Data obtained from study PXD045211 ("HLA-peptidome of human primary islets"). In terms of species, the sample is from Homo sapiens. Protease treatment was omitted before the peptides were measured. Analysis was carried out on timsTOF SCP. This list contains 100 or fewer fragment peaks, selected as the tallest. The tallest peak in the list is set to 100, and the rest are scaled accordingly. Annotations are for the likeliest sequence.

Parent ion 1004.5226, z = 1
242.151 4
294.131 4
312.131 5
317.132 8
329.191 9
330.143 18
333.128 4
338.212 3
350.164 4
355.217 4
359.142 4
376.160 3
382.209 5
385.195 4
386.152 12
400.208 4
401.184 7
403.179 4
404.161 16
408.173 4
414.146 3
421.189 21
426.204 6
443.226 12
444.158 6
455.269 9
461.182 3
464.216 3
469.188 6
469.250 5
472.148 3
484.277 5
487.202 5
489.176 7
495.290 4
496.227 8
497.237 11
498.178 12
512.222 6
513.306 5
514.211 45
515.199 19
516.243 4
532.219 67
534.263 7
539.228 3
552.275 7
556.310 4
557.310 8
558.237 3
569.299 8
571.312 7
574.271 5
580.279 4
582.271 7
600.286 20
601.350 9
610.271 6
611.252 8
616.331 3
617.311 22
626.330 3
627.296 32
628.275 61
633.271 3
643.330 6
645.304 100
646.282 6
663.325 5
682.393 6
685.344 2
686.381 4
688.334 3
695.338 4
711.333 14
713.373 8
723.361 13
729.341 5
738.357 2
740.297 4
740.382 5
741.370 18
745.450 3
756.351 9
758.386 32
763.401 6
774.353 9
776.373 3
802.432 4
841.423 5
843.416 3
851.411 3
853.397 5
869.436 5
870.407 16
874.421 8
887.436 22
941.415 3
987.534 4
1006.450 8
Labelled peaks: 601.350: y5, 802.432: y7, 317.132: b3, 404.161: b4, 532.219: b5, 645.304: b6, 758.386: b7, 887.436: b8, 386.152: b4-H2O, 514.211: b5-H2O, 515.199: b5-NH3, 627.296: b6-H2O, 628.275: b6-NH3, 740.382: b7-H2O, 741.370: b7-NH3, 870.407: b8-NH3, 376.160: a4, 617.311: a6, 242.151: internal QI, 312.131: internal NSQ-H2O, 330.143: internal NSQ, 333.128: internal MNS, 443.226: internal NSQI, 461.182: internal MNSQ, 484.277: internal QILE
Best hit: AMNSQILEV (almost certain)
Calculated monoisotopic mass: 1003.5008 Da | Precursor mass error: +14.4 ppm | Backbone bonds with an ion: 7 of 8 | Organism: Homo sapiens | Residues whose order the peaks leave open: A1-M2